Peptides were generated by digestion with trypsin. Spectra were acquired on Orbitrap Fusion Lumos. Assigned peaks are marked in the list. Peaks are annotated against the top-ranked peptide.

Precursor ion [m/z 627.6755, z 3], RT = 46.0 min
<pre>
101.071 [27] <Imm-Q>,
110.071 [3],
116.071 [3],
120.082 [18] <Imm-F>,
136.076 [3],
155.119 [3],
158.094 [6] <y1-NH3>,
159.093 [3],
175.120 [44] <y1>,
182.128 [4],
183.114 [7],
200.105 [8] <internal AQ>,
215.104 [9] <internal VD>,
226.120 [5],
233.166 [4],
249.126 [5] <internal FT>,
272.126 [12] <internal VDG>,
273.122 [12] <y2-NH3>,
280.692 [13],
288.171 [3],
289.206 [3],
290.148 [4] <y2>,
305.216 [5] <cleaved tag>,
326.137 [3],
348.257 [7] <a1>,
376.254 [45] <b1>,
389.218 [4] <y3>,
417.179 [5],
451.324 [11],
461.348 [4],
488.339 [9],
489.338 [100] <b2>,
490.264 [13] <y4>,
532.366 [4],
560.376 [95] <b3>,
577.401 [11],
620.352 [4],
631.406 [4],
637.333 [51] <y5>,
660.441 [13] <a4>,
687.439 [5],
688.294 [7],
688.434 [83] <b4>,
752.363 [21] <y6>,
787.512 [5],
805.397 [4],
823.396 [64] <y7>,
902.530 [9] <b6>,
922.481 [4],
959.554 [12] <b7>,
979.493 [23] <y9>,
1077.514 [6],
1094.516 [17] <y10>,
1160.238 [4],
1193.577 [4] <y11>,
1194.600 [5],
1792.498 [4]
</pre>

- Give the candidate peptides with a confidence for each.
  [TMTpro]-ALAQVDGVADFTVDR
Estimated confidence: confident, 99%

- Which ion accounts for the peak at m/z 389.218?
  The peak at m/z 389.218 belongs to y3, i.e. the last 3 residues (VDR), charge 1+.